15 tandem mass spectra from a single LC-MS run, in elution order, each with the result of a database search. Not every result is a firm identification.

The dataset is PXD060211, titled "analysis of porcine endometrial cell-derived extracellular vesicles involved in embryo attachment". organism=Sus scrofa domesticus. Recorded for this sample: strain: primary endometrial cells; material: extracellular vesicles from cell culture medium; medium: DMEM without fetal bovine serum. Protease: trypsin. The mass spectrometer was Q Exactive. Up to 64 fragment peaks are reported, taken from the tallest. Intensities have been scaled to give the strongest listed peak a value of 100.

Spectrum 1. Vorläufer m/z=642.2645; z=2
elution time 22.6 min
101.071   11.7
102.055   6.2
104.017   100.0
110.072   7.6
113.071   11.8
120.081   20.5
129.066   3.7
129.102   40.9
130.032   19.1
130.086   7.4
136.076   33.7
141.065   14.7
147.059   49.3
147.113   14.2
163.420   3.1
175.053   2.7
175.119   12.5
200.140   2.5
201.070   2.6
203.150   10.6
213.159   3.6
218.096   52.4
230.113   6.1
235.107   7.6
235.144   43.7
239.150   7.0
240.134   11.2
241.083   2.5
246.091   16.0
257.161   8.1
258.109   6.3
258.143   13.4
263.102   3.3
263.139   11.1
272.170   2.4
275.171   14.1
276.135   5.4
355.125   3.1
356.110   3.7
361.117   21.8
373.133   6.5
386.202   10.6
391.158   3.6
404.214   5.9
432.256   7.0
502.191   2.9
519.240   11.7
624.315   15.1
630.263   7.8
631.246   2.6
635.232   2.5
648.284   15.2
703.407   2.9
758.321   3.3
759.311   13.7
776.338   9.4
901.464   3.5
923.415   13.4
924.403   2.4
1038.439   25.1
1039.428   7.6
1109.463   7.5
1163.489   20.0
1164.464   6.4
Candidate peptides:
  C[+71.0371]ADFQEDEQK, probability 0.90
Fragment matches:
- 218.096: a2
- 147.059: a1
- 129.102: y1-H2O
- 1038.439: y8
- 361.117: b3
- 120.081: Imm-F
- 246.091: b2
- 648.284: y5
- 147.113: y1
- 275.171: y2
- 759.311: y6-NH3
- 923.415: y7
- 258.143: y2-NH3
- 519.240: y4
- 101.071: Imm-Q
- 386.202: y3-H2O
- 776.338: y6
- 257.161: y2-H2O
- 235.107: int. DF-CO
- 1109.463: y9
- 130.086: y1-NH3
- 373.133: int. QED
- 258.109: int. QE
- 102.055: Imm-E
- 230.113: int. QE-CO
- 404.214: y3
- 276.135: int. FQ
- 391.158: int. DFQ
- 263.102: int. DF
- 355.125: int. QED-H2O

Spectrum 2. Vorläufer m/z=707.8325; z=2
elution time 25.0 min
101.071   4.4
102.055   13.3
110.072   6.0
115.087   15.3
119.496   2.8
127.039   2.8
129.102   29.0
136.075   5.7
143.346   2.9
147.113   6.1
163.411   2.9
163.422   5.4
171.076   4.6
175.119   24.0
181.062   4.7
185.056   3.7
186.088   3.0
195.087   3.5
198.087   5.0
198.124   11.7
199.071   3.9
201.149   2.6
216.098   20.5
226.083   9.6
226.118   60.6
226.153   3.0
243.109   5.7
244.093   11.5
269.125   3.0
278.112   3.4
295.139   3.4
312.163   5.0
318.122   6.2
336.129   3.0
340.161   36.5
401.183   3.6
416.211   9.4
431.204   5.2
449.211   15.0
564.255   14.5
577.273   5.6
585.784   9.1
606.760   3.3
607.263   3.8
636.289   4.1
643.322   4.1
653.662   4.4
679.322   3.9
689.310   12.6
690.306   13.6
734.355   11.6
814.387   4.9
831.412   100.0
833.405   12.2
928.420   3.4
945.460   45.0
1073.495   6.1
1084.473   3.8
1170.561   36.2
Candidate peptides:
  NEPQNPGINC[+71.0371]TR selected as M+1, probability 0.90
Fragment matches:
- 831.412: y7
- 226.118: int. PQ
- 945.460: y8
- 340.161: int. PQN
- 1170.561: y10
- 175.119: y1
- 216.098: a2
- 564.255: y4
- 102.055: Imm-E
- 198.124: int. PQ-CO
- 734.355: y6
- 244.093: b2
- 226.083: b2-H2O
- 416.211: y7(2+)
- 585.784: y10(2+)
- 1073.495: y9
- 243.109: int. QN
- 577.273: y10-NH3(2+)
- 814.387: y7-NH3
- 101.071: Imm-Q
- 928.420: y8-NH3
- 269.125: int. NPG

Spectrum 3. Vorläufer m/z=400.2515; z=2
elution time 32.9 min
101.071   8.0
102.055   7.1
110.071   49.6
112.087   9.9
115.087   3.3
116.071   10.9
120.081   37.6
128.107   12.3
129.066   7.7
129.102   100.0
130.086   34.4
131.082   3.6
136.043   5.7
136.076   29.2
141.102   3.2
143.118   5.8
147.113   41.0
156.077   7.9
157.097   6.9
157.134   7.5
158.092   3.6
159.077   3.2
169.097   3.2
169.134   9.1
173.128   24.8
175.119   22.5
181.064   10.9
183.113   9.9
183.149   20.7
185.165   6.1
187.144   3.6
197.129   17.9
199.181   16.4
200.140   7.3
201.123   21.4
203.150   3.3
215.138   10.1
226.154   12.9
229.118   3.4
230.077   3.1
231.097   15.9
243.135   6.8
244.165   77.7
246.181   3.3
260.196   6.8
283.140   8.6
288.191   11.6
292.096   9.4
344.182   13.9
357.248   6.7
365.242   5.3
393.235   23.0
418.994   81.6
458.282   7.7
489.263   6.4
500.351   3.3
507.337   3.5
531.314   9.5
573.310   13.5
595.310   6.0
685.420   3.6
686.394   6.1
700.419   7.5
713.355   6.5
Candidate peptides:
  VTEIIPK, probability 0.95
PTMs: none
Order not shown by the fragments: E3-I4
Fragment matches:
- 129.102: y1-H2O
- 244.165: y2
- 147.113: y1
- 130.086: y1-NH3
- 173.128: a2
- 201.123: b2
- 344.182: int. TEI
- 226.154: y2-H2O
- 183.113: b2-H2O
- 700.419: y6
- 102.055: Imm-E
- 357.248: y3

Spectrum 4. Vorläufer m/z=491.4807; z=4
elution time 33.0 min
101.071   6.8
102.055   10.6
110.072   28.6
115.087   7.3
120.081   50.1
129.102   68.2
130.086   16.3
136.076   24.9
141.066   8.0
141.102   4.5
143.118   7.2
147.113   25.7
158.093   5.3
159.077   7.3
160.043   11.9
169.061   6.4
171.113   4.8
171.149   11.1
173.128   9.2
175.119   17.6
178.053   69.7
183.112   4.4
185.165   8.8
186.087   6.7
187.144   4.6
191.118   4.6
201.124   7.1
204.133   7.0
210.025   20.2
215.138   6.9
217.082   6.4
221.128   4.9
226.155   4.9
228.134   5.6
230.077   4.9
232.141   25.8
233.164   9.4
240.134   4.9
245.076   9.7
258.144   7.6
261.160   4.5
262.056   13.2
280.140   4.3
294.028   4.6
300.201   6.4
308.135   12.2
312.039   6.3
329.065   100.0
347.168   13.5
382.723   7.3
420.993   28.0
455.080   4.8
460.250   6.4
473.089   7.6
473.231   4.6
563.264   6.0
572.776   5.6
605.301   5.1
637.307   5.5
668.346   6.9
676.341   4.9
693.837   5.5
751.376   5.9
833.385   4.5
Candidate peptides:
  ANDEFIESNKM[+15.9949]HAIN[+0.9840]GR, probability 0.98
PTMs: oxidation on M11 and deamidation on N15
Order not shown by the fragments: A1-N2, D3-F5, S8-M11, H12-A13
Fragment matches:
- 120.081: Imm-F
- 110.072: Imm-H
- 232.141: y2
- 175.119: y1
- 347.168: y3
- 102.055: Imm-E
- 668.346: y6
- 186.087: b2
- 169.061: b2-NH3
- 460.250: y4
- 572.776: y10(2+)
- 693.837: y12(2+)
- 637.307: y11(2+)
- 158.093: a2
- 605.301: y11-CH4SO(2+)

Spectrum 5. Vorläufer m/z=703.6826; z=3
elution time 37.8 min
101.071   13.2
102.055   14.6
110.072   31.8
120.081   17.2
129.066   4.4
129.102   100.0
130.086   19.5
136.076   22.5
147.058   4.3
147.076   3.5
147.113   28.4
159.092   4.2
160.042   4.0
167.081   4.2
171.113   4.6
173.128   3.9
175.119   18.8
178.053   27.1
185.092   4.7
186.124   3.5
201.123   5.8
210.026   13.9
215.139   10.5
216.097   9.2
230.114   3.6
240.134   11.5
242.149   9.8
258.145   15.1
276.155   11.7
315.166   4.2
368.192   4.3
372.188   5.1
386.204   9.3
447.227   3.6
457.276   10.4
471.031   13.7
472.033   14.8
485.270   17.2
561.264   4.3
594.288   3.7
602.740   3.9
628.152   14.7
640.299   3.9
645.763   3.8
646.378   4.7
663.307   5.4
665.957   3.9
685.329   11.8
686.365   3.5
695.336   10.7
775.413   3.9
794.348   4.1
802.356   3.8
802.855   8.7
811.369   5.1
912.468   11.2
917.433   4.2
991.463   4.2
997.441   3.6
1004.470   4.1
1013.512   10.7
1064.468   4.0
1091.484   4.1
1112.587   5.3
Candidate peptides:
  KSSSGFTC[+71.0371]QVTHEGTIVEK, probability 0.90
Fragment matches:
- 129.102: y1-H2O
- 110.072: Imm-H
- 147.113: y1
- 130.086: y1-NH3
- 120.081: Imm-F
- 258.145: y2-H2O
- 102.055: Imm-E
- 101.071: Imm-Q
- 276.155: y2
- 912.468: y8
- 1013.512: y9
- 695.336: b7
- 802.855: b15-NH3(2+)
- 1112.587: y10
- 372.188: b4-H2O
- 811.369: b15(2+)
- 646.378: y6
- 917.433: b17(2+)
- 775.413: y7
- 802.356: b15-H2O(2+)
- 594.288: b6
- 447.227: b5
- 997.441: b9

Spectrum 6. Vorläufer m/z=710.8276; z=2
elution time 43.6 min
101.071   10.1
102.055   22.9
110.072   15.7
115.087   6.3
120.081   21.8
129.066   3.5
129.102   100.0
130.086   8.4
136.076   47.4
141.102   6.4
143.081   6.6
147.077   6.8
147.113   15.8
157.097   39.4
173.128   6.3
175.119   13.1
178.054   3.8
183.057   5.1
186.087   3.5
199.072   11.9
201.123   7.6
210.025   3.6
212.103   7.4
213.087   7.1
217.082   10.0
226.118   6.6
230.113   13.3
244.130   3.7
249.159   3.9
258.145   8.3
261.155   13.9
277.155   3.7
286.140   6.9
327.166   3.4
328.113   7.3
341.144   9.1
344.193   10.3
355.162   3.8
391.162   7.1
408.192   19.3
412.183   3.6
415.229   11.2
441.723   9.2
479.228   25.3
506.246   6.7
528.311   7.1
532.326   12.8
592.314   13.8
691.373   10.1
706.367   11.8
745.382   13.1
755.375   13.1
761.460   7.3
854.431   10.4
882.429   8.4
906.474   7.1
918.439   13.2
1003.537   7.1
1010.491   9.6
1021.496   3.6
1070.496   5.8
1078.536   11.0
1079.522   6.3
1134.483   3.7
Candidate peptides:
  GVESEYYLAM[+15.9949]NK selected as M+1, probability 0.99
PTMs: oxidation on M10
Order not shown by the fragments: G1-V2, S4-E5
Fragment matches:
- 129.102: a2
- 136.076: Imm-Y
- 157.097: b2
- 479.228: y4
- 102.055: Imm-E
- 408.192: y3
- 147.113: y1
- 261.155: y2
- 592.314: y5
- 918.439: y7
- 755.375: y6
- 199.072: int. ES-H2O
- 415.229: y4-CH4SO
- 344.193: y3-CH4SO
- 691.373: y6-CH4SO
- 217.082: int. ES
- 130.086: y1-NH3
- 258.145: a3
- 528.311: y5-CH4SO
- 391.162: y3-NH3
- 286.140: b3
- 249.159: int. YL-CO
- 355.162: b4-H2O
- 277.155: int. YL
- 244.130: y2-NH3

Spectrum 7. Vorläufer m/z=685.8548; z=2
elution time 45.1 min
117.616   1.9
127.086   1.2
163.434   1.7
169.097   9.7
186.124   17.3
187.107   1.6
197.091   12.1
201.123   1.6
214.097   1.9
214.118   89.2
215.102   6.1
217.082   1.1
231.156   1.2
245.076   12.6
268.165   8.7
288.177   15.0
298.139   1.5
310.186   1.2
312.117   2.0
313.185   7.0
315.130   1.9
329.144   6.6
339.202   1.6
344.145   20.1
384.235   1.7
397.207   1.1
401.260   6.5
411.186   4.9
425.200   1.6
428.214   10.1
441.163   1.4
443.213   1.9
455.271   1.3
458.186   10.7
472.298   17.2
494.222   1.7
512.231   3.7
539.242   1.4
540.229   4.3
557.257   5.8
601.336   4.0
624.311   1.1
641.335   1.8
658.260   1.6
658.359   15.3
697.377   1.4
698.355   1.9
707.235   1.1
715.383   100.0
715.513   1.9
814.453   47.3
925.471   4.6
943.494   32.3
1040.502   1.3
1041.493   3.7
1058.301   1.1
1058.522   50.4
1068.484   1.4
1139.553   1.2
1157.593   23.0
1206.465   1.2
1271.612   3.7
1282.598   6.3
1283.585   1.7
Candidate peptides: not identified

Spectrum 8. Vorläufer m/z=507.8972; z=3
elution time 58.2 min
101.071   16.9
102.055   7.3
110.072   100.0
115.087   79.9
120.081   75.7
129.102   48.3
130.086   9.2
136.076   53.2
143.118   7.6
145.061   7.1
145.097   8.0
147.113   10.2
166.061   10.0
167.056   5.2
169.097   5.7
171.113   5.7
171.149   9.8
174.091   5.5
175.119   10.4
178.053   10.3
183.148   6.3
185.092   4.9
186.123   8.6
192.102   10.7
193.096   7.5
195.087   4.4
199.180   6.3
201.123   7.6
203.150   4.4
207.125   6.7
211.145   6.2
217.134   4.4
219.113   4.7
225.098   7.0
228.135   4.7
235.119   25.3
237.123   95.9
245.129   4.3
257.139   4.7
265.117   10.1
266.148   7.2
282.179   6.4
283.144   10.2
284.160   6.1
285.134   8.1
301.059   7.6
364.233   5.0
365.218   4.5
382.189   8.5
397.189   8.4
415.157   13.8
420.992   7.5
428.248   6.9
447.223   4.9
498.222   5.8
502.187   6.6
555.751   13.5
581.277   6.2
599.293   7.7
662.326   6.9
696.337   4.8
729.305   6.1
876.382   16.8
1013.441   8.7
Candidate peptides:
  TYFPHFNLSHGSD, probability 0.95
PTMs: none
Order not shown by the fragments: T1-Y2, N7-L8, H10-D13
Fragment matches:
- 110.072: Imm-H
- 237.123: a2
- 120.081: Imm-F
- 136.076: Imm-Y
- 235.119: int. PH
- 876.382: y8
- 415.157: y4
- 555.751: y10(2+)
- 265.117: b2
- 1013.441: y9
- 382.189: int. FPH
- 397.189: b6(2+)
- 285.134: int. HF
- 201.123: int. LS
- 145.061: int. GS
- 225.098: int. SH
- 207.125: int. PH-CO
- 502.187: y5
- 729.305: y7
- 498.222: y9-H2O(2+)
- 228.135: int. NL
- 257.139: int. HF-CO
- 195.087: int. HG
- 217.134: int. FP-CO
- 245.129: int. FP

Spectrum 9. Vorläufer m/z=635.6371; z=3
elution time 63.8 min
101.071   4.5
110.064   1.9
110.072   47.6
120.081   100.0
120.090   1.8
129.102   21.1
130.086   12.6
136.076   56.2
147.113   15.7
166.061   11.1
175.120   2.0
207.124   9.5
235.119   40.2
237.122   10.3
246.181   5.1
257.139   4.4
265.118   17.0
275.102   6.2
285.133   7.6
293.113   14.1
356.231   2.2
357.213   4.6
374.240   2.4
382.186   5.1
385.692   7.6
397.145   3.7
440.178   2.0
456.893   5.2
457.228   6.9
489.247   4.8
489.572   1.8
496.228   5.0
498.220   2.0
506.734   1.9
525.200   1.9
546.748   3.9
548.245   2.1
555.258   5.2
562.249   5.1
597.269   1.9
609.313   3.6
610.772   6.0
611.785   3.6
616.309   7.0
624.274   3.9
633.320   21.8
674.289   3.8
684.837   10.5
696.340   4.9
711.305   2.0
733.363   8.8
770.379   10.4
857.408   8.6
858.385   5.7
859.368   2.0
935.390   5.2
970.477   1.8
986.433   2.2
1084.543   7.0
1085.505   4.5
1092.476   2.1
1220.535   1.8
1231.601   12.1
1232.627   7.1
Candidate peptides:
  [+27.9949]-TYFPHFNLSHGSDQVK, probability 0.85
  T[+27.9949]YFPHFNLSHGSDQVK, probability 0.05
PTMs: formylation on the N-terminus
Order not shown by the fragments: T1-Y2, G11-D13
Fragment matches for the leading candidate:
- 120.081: Imm-F
- 136.076: Imm-Y
- 110.072: Imm-H
- 235.119: int. PH
- 633.320: y6
- 129.102: y1-H2O
- 265.118: a2
- 147.113: y1
- 293.113: b2
- 130.086: y1-NH3
- 1231.601: y11
- 684.837: y12(2+)
- 770.379: y7
- 207.124: int. PH-CO
- 733.363: y13(2+)
- 857.408: y8
- 285.133: int. HF
- 385.692: y7(2+)
- 616.309: y11(2+)
- 1084.543: y10
- 275.102: b2-H2O
- 935.390: b7
- 246.181: y2
- 382.186: int. FPH
- 496.228: int. PHFN
- 489.247: y13(3+)
- 357.213: y3-NH3
- 101.071: Imm-Q
- 257.139: int. HF-CO
- 674.289: b5
- 397.145: int. HGSD
- 609.313: int. PHFNL
- 374.240: y3
- 356.231: y3-H2O
- 440.178: b3
- 970.477: y9

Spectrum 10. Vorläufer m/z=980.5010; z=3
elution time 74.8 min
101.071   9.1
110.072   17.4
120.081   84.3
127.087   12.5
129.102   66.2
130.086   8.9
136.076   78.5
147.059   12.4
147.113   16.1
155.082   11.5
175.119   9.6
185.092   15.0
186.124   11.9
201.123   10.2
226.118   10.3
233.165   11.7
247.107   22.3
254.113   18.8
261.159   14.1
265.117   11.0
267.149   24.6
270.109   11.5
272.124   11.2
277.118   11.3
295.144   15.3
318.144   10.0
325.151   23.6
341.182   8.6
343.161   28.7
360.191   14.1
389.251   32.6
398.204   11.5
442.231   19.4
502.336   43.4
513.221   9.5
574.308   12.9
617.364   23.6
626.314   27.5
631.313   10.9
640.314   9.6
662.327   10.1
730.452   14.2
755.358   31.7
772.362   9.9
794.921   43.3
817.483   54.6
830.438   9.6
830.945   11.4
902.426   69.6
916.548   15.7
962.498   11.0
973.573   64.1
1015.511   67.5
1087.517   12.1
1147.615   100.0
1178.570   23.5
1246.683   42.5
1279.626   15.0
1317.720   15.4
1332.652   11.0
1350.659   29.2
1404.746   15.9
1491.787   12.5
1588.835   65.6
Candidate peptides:
  GPDKDIEFIYTAPSSAVC[+71.0371]GVSLDIGGKK selected as M+1, probability 0.90
Fragment matches:
- 1147.615: y11
- 120.081: Imm-F
- 136.076: Imm-Y
- 902.426: b8
- 1015.511: b9
- 129.102: y1-H2O
- 1588.835: y16
- 973.573: y10
- 817.483: y8
- 502.336: y5
- 794.921: y16(2+)
- 1246.683: y12
- 389.251: y4
- 755.358: b7
- 1350.659: b12
- 343.161: int. APSS
- 626.314: b6
- 617.364: y6
- 1178.570: b10
- 247.107: int. YT-H2O
- 442.231: int. PSSAV
- 254.113: int. PSS-H2O
- 147.113: y1
- 1404.746: y14
- 916.548: y9
- 1317.720: y13
- 1279.626: b11
- 185.092: int. PS
- 730.452: y7
- 261.159: int. FI
- 574.308: y11(2+)
- 127.087: a2
- 1491.787: y15
- 186.124: int. GK
- 233.165: int. FI-CO
- 155.082: b2
- 398.204: b4
- 270.109: b3
- 830.945: y17(2+) M+1
- 277.118: int. EF
- 272.124: int. PSS
- 1332.652: b26(2+)
- 962.498: y19(2+)
- 265.117: int. YT
- 631.313: b11-H2O(2+)
- 201.123: int. SL
- 640.314: b11(2+)
- 830.438: y17(2+)
- 130.086: y1-NH3
- 341.182: int. PDK

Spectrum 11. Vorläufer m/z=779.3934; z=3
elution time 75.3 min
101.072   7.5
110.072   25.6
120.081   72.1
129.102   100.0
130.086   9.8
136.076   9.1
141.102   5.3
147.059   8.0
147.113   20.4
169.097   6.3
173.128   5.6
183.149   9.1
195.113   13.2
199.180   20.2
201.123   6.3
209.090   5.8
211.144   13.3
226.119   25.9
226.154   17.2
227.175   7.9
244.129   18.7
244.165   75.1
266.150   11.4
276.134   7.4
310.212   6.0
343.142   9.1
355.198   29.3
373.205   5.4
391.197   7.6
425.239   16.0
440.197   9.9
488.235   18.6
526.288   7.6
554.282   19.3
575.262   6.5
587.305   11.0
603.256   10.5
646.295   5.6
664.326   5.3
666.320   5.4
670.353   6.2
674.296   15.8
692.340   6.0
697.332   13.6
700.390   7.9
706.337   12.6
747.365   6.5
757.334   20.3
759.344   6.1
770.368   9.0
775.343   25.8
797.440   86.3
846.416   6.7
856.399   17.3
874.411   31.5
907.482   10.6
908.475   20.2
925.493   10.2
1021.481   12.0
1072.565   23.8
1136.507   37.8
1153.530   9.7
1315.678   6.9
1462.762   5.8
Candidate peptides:
  PPAC[+71.0371]YATVFDKFQPLVDEPK, probability 0.90
Fragment matches:
- 129.102: y1-H2O
- 797.440: y7
- 244.165: y2
- 120.081: Imm-F
- 1136.507: b10
- 874.411: b8
- 355.198: y3-H2O
- 226.119: int. QP
- 775.343: b7
- 1072.565: y9
- 147.113: y1
- 757.334: b7-H2O
- 908.475: y8-NH3
- 554.282: int. PLVDE
- 244.129: int. DK
- 488.235: y4
- 856.399: b8-H2O
- 226.154: y2-H2O
- 425.239: int. PLVD
- 674.296: b6
- 697.332: b12-H2O(2+)
- 211.144: int. PL
- 195.113: b2
- 706.337: b12(2+)
- 1021.481: b9
- 266.150: b3
- 587.305: y5
- 907.482: y8-H2O
- 603.256: b5
- 925.493: y8
- 440.197: b4
- 130.086: y1-NH3
- 136.076: Imm-Y
- 183.149: int. PL-CO
- 343.142: int. PAC[+71.0371]
- 770.368: b13(2+)
- 700.390: y6
- 391.197: int. FDK
- 101.072: Imm-Q
- 276.134: int. FQ
- 1315.678: y11
- 846.416: a8
- 575.262: a5
- 201.123: int. TV
- 169.097: int. PA
- 310.212: int. PLV
- 1462.762: y12
- 173.128: int. TV-CO
- 373.205: y3
- 141.102: int. PA-CO

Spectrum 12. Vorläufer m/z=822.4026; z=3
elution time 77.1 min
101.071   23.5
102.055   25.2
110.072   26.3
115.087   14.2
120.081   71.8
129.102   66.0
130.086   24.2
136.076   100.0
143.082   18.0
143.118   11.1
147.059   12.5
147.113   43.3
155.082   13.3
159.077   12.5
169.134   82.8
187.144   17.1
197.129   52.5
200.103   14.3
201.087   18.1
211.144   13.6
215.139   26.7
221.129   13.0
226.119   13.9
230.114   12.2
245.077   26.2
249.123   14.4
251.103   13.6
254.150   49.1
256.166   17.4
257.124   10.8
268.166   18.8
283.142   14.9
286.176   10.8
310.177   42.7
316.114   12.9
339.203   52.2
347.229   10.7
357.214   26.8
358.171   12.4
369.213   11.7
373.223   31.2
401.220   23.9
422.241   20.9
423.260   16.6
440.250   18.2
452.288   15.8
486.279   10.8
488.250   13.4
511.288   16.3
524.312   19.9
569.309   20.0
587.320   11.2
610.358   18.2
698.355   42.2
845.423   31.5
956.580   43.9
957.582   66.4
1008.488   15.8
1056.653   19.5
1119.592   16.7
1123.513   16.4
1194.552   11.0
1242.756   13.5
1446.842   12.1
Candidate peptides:
  AALTITGAQ[+0.9840]AKDEADYFC[+71.0371]TLYK, probability 0.60
  AALTITGAQAKDEADYFC[+71.0371]TLYK selected as M+1, probability 0.30
Fragment matches for the leading candidate:
- 136.076: Imm-Y
- 120.081: Imm-F
- 129.102: y1-H2O
- 339.203: b4-H2O
- 147.113: y1
- 310.177: y2
- 698.355: y5
- 845.423: y6
- 357.214: b4
- 102.055: Imm-E
- 130.086: y1-NH3
- 524.312: y4
- 268.166: int. ALT-H2O
- 610.358: b7-H2O
- 143.082: b2
- 256.166: b3
- 423.260: y3
- 1123.513: y8
- 1008.488: y7
- 452.288: b5-H2O
- 115.087: a2
- 316.114: int. DEA
- 230.114: int. TGA
- 1194.552: y9
- 286.176: int. ALT

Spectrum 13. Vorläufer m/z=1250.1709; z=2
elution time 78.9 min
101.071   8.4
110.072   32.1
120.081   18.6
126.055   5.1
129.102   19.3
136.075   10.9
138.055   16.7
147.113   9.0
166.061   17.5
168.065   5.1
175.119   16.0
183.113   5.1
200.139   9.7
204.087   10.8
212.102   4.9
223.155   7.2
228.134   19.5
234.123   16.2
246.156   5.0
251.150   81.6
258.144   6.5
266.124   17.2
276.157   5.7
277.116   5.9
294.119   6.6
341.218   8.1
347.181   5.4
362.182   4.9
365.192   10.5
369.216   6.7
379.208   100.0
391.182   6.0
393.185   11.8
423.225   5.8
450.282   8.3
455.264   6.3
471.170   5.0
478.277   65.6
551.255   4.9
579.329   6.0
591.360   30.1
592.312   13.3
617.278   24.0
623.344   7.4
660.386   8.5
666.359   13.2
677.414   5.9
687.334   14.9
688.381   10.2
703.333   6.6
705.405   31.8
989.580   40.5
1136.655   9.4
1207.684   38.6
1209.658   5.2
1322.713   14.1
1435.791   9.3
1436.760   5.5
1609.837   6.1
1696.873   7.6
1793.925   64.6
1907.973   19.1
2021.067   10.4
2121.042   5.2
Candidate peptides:
  IHQVLNPSC[+71.0371]LDAFPLLSAYVAR selected as M+1, probability 0.90
Fragment matches:
- 379.208: b3
- 251.150: b2
- 478.277: b4
- 1793.925: y16
- 989.580: y9
- 1207.684: y11
- 110.072: Imm-H
- 705.405: b6
- 591.360: b5
- 228.134: int. QV
- 1907.973: y17
- 120.081: Imm-F
- 266.124: int. HQ
- 175.119: y1
- 1322.713: y12
- 666.359: y6
- 136.075: Imm-Y
- 365.192: int. HQV
- 2021.067: y18
- 688.381: b6-NH3
- 200.139: int. QV-CO
- 1136.655: y10
- 1435.791: y13
- 101.071: Imm-Q
- 450.282: a4
- 341.218: int. QVL
- 1696.873: y15
- 223.155: a2
- 455.264: int. QVLN
- 1609.837: y14
- 579.329: y5
- 677.414: a6
- 246.156: y2
- 212.102: int. NP
- 362.182: b3-NH3

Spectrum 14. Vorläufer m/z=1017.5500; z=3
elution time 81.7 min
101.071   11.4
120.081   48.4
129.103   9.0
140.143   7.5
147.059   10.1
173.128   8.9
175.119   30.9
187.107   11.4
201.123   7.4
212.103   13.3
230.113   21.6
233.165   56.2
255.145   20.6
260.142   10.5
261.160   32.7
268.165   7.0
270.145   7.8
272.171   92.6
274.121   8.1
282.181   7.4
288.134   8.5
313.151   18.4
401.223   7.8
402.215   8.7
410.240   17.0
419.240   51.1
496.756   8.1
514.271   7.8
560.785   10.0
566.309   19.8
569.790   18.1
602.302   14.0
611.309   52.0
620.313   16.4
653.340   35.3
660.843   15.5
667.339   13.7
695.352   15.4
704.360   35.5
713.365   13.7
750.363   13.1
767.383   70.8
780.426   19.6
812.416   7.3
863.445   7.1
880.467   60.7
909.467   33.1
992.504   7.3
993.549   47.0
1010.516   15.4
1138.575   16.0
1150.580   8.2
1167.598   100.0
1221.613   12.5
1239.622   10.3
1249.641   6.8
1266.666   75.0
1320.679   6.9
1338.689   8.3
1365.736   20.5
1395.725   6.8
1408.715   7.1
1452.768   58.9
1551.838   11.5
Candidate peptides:
  IFPPSKEQLETQTVSVVC[+71.0371]LLNSFFPR, probability 0.90
Fragment matches:
- 1167.598: y9
- 272.171: y2
- 1266.666: y10
- 767.383: y6
- 880.467: y7
- 1452.768: y12
- 233.165: a2
- 419.240: y3
- 120.081: Imm-F
- 993.549: y8
- 653.340: y5
- 261.160: b2
- 175.119: y1
- 230.113: int. TQ
- 255.145: y2-NH3
- 1365.736: y11
- 566.309: y4
- 410.240: int. PPSK
- 667.339: int. PPSKEQ
- 212.103: int. TQ-H2O
- 750.363: y6-NH3
- 1551.838: y13
- 187.107: int. VS
- 101.071: Imm-Q
- 173.128: int. TV-CO
- 402.215: y3-NH3
- 1338.689: y23-NH3(2+)
- 1150.580: y9-NH3
- 274.121: int. VC[+71.0371]
- 401.223: int. C[+71.0371]LL
- 201.123: int. TV
- 863.445: y7-NH3
- 1249.641: y10-NH3
- 1395.725: y24(2+)

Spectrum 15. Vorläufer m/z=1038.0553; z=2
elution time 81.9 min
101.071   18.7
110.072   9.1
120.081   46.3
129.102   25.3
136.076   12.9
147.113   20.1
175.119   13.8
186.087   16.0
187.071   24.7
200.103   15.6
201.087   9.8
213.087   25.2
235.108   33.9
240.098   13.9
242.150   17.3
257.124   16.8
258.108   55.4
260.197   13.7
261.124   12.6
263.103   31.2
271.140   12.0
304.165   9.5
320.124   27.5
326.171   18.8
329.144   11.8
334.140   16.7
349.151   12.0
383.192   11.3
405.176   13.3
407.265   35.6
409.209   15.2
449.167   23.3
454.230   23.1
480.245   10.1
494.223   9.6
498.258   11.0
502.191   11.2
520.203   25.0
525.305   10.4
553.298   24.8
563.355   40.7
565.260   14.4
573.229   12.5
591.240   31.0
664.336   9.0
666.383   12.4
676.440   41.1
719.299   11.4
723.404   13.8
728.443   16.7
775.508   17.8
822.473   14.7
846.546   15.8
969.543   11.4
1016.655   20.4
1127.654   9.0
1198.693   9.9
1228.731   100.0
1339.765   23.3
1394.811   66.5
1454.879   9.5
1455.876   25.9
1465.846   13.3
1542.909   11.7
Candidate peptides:
  DFGEAAQQPDGLAVLGVFLK, probability 0.90
PTMs: none
Order not shown by the fragments: D1-F2, P9-D10, G11-L12, G16-V17
Fragment matches:
- 1228.731: y12
- 258.108: int. GEA
- 120.081: Imm-F
- 676.440: y6
- 563.355: y5
- 407.265: y3
- 235.108: a2
- 263.103: b2
- 591.240: b6
- 320.124: b3
- 129.102: y1-H2O
- 213.087: int. PD
- 520.203: b5
- 553.298: int. PDGLAV
- 187.071: int. GE
- 449.167: b4
- 1339.765: y13-NH3
- 454.230: int. PDGLA
- 1016.655: y10
- 147.113: y1
- 101.071: Imm-Q
- 775.508: y7
- 242.150: int. GLA
- 257.124: int. QQ
- 334.140: int. FGE
- 846.546: y8
- 200.103: int. AQ
- 240.098: int. GEA-H2O
- 260.197: y2
- 405.176: int. FGEA
- 573.229: b6-H2O
- 271.140: int. AAQ
- 329.144: int. GEAA
- 719.299: b7
- 383.192: int. PDGL
- 502.191: b5-H2O
- 201.087: int. EA
- 304.165: int. GVF